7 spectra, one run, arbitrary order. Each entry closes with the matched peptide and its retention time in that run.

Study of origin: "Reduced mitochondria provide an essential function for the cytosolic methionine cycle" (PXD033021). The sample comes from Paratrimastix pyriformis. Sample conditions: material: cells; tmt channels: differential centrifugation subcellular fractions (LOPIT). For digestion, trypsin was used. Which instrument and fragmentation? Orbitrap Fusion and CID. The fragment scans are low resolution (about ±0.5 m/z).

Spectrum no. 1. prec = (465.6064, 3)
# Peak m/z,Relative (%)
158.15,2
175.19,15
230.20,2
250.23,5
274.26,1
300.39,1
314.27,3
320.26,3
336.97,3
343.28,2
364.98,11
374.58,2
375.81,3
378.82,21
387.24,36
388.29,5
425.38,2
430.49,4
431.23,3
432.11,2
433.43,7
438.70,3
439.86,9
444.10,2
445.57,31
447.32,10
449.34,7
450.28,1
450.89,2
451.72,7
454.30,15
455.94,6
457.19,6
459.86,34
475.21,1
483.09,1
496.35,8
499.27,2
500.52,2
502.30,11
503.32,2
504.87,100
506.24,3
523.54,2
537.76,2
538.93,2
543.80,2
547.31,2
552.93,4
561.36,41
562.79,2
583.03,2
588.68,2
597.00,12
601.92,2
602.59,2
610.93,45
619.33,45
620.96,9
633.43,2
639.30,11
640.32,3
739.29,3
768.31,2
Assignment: [+229.1629]-LRQEHDLVR
Chance of being right: 99%
Fragment annotation:
504.87  b6++
610.93  b8++
561.36  b7++
387.24  y3
459.86  prec-H2O+++
378.82  b4++
175.19  y1
639.30  y5
502.30  y4
447.32  b5++
439.86  y7-H2O++
250.23  b2++
388.29  y3 iso1
320.26  y5++
314.27  b3++
640.32  y5 iso1
158.15  y1-NH3
499.27  b2
343.28  b1
503.32  y4 iso1
Recorded at 39.4 min

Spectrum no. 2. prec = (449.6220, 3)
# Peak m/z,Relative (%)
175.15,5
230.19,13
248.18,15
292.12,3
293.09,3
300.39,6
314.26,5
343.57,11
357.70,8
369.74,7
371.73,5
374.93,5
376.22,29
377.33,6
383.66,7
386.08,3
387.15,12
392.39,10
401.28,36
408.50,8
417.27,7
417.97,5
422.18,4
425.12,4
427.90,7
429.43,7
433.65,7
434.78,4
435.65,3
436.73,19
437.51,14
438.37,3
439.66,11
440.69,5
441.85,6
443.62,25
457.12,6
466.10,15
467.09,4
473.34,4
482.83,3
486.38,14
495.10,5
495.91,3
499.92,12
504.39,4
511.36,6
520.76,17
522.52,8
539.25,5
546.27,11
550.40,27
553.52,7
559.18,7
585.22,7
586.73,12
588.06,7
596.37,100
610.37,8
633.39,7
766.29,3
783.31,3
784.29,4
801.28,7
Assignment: [+229.1629]-RVAASSVAK[+229.1629]
Chance of being right: 98%
Fragment annotation:
401.28  b6++
376.22  y1
443.62  prec-H2O+++
486.38  b8++
546.27  y3
392.39  b6-H2O++
633.39  y4
377.33  y1 iso1
Recorded at 41.8 min

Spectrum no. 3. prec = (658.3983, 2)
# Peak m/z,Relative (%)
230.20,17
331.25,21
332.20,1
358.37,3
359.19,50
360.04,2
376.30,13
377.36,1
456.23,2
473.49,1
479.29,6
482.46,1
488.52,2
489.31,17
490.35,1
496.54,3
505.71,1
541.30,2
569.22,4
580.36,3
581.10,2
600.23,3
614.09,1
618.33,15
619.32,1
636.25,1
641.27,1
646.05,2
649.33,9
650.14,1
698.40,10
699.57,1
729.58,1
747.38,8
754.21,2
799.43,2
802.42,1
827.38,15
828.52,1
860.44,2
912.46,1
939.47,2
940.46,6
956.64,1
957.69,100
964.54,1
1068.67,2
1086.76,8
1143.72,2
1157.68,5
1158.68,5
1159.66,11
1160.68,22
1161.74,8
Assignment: [+229.1629]-EPLEELK[+229.1629]
Chance of being right: 99%
Fragment annotation:
957.69  y6
359.19  b1
331.25  a1
489.31  y2
827.38  b5
618.33  y3
376.30  y1
698.40  b4
649.33  prec-H2O++
747.38  y4
479.29  y6++
569.22  b3
600.23  y3-H2O
860.44  y5
360.04  b1 iso1
939.47  y6-H2O
377.36  y1 iso1
828.52  b5 iso1
490.35  y2 iso1
619.32  y3 iso1
699.57  b4 iso1
Recorded at 87.0 min

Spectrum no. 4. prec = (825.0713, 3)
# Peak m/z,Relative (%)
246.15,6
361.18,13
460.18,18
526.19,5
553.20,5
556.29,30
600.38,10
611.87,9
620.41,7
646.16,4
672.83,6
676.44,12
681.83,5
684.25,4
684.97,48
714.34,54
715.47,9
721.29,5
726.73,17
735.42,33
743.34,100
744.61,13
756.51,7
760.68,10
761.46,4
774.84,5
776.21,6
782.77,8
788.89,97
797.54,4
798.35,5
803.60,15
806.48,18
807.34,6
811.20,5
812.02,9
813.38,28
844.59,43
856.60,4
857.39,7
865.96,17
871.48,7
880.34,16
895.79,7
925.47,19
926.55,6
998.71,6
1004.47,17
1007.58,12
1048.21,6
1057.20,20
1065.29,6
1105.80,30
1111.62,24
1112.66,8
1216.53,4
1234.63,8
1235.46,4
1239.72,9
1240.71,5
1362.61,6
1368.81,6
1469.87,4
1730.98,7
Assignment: [+229.1629]-VASLNPNWQETC[+57.0215]TPGEVDAR
Chance of being right: 99%
Fragment annotation:
743.34  y7
714.34  b5
684.97  b10++
844.59  y8
735.42  b11++
556.29  b8++
1105.80  b18-H2O++
1111.62  b8
1057.20  b17++
925.47  b7
806.48  b12-H2O++
460.18  y4
865.96  b13++
1004.47  y9
880.34  y15++
361.18  y3
1007.58  b16++
600.38  b4
715.47  b5 iso1
1239.72  b9
1112.66  b8 iso1
1234.63  y11
1730.98  b13
871.48  y15-H2O++
1362.61  y12
246.15  y2
998.71  b16-H2O++
1368.81  b10
926.55  b7 iso1
1048.21  b17-H2O++
672.83  y12-H2O++
681.83  y12++
774.84  y13++
553.20  y10++
1240.71  b9 iso1
1469.87  b11
1216.53  y11-H2O
1235.46  y11 iso1
Recorded at 100.6 min

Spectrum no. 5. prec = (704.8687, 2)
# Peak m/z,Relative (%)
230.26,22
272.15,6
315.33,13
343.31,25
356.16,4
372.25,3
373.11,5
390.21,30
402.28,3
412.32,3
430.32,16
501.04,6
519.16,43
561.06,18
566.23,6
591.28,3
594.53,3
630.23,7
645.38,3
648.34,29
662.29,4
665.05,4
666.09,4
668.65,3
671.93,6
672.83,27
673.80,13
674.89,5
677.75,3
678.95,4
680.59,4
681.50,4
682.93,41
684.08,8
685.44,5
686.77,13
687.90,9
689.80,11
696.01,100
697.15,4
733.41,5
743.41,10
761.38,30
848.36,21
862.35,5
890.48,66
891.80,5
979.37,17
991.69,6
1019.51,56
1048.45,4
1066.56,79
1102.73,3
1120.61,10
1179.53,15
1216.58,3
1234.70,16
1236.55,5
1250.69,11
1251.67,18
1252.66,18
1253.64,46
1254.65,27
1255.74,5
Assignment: [+229.1629]-LSMSIEETNR
Chance of being right: 99%
Fragment annotation:
696.01  prec-H2O++
1066.56  y9
890.48  b6
1019.51  b7
519.16  y4
761.38  y6
390.21  y3
648.34  y5 or b4
343.31  b1
848.36  y7
979.37  y8
1234.70  b9
430.32  b2
315.33  a1
1120.61  b8
743.41  b5-H2O or y6-H2O
272.15  y2-NH3
373.11  y3-NH3
733.41  a5
1048.45  y9-H2O
1216.58  b9-H2O
402.28  a2
412.32  b2-H2O
Recorded at 79.4 min

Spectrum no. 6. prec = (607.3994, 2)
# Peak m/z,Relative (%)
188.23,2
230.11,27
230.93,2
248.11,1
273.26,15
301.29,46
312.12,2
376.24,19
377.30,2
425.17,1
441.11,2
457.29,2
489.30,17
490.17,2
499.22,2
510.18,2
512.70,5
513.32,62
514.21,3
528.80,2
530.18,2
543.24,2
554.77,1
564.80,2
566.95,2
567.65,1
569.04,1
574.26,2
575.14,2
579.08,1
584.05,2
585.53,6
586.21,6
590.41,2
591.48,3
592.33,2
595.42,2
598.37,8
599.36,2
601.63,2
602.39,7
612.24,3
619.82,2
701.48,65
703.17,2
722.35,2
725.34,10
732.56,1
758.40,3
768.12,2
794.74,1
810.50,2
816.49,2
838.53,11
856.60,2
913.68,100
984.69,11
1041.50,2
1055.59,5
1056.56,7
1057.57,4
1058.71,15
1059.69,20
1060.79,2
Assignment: [+229.1629]-APDVILK[+229.1629]
Chance of being right: 95%
Fragment annotation:
913.68  y6
701.48  y4
513.32  b3
301.29  b1
376.24  y1
489.30  y2
273.26  a1
838.53  b6
725.34  b5
598.37  prec-H2O++
602.39  y3
585.53  y3-NH3
514.21  b3 iso1
612.24  b4
457.29  y6++
377.30  y1 iso1
490.17  y2 iso1
Recorded at 89.7 min

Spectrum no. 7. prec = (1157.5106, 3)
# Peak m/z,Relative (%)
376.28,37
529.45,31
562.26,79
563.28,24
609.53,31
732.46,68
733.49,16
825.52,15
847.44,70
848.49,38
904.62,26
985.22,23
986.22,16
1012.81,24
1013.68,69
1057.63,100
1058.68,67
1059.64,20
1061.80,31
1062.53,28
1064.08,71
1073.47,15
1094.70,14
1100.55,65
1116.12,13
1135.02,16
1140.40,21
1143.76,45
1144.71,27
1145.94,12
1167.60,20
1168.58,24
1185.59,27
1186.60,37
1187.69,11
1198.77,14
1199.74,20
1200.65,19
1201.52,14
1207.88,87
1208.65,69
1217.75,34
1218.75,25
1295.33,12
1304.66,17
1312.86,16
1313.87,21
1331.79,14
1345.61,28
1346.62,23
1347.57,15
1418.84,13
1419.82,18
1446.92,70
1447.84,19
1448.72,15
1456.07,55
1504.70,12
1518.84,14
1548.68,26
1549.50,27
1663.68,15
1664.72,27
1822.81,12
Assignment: [+42.0106]-MDFPHVDTSLC[+57.0215]TGC[+57.0215]GTC[+57.0215]ASNC[+57.0215]PIDGLWK[+229.1629]
Chance of being right: 99%
Fragment annotation:
1057.63  y7
1207.88  b21++
562.26  y2
847.44  y5
732.46  y4
1058.68  y7 iso1
1143.76  y18++
848.49  y5 iso1
376.28  y1
1217.75  y8
609.53  y8++
529.45  y7++
1345.61  b11
1185.59  b10
904.62  y14++
1218.75  y8 iso1
1012.81  y25+++ or y16++
563.28  y2 iso1
1346.62  b11 iso1
1167.60  b10-H2O
733.49  y4 iso1
1312.86  b23++
825.52  y12++
1663.68  b14
1331.79  y9
1418.84  y10
Recorded at 149.1 min